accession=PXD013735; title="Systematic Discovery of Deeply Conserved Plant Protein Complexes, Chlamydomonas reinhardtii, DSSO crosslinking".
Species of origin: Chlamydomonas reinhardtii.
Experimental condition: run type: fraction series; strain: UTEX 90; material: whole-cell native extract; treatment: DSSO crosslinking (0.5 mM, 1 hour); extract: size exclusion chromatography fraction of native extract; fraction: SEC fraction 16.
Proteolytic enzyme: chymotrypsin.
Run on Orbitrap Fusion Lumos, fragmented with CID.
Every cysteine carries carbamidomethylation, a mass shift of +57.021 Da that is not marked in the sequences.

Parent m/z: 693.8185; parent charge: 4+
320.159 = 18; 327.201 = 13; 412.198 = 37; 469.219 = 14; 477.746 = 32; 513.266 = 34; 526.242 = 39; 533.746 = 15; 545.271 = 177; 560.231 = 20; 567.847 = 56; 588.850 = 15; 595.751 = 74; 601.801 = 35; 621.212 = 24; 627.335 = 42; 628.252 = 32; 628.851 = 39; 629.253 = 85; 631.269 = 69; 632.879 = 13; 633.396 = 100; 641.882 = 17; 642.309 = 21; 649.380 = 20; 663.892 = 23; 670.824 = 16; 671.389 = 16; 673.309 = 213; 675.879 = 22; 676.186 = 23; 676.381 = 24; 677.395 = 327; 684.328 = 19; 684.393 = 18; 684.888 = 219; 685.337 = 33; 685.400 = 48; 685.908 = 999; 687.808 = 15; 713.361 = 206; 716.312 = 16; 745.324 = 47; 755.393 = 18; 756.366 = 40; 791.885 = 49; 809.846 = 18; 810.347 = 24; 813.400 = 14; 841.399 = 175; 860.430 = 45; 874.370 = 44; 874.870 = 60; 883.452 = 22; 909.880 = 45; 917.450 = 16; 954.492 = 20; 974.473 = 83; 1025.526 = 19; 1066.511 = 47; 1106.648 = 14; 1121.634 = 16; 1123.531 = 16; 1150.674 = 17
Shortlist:
- LLDDAVQQAAEEDLAANIAEAGNM[+15.9949]HM[+15.9949] [very likely]
Modifications: oxidation on M24 and oxidation on M26
Formula: C113H182N32O45S2
Error: +2.5 ppm
Intensity explained: 14%
Backbone bonds with an ion: 12 of 25
Species: Chlamydomonas reinhardtii
Residues whose order the peaks leave open: L1-V6, N17-A21, G22-M26
Interpreted peaks: y10++ at 560.231, y11++ at 595.751, y5 at 621.212, b6 at 627.335, y6-CH4SO at 628.252, y12++ at 631.269, y13++ at 687.808, y14++ at 745.324, b7 at 755.393, y15++ at 809.846, y15++ iso1 at 810.347, y16++ at 874.370, y16++ iso1 at 874.870, b8 at 883.452, y17++ at 909.880, b9 at 954.492, b10 at 1025.526